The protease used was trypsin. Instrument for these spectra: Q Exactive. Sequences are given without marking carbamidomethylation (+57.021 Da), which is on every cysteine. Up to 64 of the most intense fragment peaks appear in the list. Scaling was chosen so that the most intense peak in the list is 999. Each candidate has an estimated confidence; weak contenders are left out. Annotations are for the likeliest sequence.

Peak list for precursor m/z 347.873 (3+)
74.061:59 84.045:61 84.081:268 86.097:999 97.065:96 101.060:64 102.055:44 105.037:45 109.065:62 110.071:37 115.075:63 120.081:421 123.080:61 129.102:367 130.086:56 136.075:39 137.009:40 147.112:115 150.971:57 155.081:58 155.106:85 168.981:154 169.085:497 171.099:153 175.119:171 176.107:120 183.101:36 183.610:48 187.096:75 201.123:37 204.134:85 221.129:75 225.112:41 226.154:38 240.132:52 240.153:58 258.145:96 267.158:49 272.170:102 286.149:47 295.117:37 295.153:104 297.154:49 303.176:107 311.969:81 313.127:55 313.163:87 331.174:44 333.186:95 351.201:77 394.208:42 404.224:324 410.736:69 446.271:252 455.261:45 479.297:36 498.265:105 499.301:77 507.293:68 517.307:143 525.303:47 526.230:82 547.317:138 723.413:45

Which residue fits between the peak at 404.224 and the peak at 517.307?
The separation is 113.083, consistent with leucine or isoleucine (L/I) at residue mass 113.084.

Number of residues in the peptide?
Residue count: 9.

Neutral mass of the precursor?
M = (m/z − 1.00728) × 3 = 1040.597 Da.

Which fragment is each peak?
86.097	imm. L/I
404.224	y3
84.081	imm. K-NH3
175.119	y1
517.307	y4
303.176	y2
258.145	b2
499.301	y4-H2O
507.293	b5-H2O
84.045	imm. E-H2O
74.061	imm. T
240.132	b2-H2O
297.154	b3-H2O
525.303	b5
286.149	y2-NH3
102.055	a1
394.208	b4-H2O

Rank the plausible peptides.
EKGPILTQR
Assignment confidence: very strong

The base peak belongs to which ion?
That's imm. L/I at m/z 86.097, in other words the immonium ion of leucine or isoleucine.

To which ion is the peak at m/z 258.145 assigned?
Peak m/z 258.145 -> b2: the first 2 residues (EK), charge 1+.

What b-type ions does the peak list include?
b2 and b5.